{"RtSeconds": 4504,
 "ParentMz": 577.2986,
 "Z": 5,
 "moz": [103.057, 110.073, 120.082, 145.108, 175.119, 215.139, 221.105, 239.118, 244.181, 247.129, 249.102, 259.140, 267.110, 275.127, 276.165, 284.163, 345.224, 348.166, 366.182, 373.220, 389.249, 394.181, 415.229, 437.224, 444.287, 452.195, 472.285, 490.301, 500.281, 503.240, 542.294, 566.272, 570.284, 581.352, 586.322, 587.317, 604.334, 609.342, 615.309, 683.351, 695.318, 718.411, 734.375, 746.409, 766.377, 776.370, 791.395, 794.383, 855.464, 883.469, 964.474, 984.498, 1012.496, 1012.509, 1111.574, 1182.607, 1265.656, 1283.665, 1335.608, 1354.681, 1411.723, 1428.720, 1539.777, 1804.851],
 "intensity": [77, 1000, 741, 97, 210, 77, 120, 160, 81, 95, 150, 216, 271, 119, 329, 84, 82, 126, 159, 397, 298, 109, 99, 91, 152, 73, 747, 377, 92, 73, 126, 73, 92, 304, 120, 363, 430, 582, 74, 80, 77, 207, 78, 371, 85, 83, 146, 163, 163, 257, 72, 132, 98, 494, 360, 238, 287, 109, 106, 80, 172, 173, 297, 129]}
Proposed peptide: (+144.10)-VEVHHHEVATAGQHEIGVGFNTLTR
Confidence in the match: secure
Not ruled out: none
PTMs: an iTRAQ 4-plex tag on the N-terminus | Elemental formula: C123[13C]3H196N39[15N]O38 | Monoisotopic mass: 2881.4705 Da | Error: -4.8 ppm | Bonds covered: 18 of 24 | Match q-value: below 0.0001 | Residues whose order the peaks leave open: H14-F20
Ion assignments:
110.073 imm(H)
472.285 b3
120.082 imm(F)
609.342 b4
1012.509 b7
604.334 y5
373.220 b2
490.301 y4
746.409 b5
587.317 y5-NH3
1111.574 b8
276.165 y2
581.352 a4
389.249 y3
1539.777 b13
1265.656 b10-H2O
267.110 int. HE
883.469 b6
1182.607 b9
259.140 y2-NH3
175.119 y1
718.411 a5
1411.723 b12
855.464 a6
444.287 a3
791.395 y7-NH3
586.322 y5-H2O
275.127 int. HH
394.181 int. AGQH
1283.665 b10
145.108 cleaved tag
247.129 int. HH-CO
345.224 a2
244.181 b1
1354.681 b11
734.375 y6-NH3
215.139 int. TL

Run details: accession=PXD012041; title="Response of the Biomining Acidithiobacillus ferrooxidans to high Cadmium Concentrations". The sample originates from Acidithiobacillus ferrooxidans ATCC 53993. Cells washed, sonicated; proteins precipitated, reduced (TCEP), alkylated (MMTS), trypsin-digested, iTRAQ 4-plex labelled (114 control, 115 adapted 100 mM CdSO4, 116 75 mM CdSO4 shock), pooled; nanoLC C18 250 min gradient, TripleTOF 5600 IDA. Recorded for this sample: strain: ATCC 53993; material: cells; itraq mix: control (114), adapted to 100 mM CdSO4 (115), 60 min shock in 75 mM CdSO4 (116). Enzymatic digestion was performed using trypsin. Instrument | TripleTOF 5600.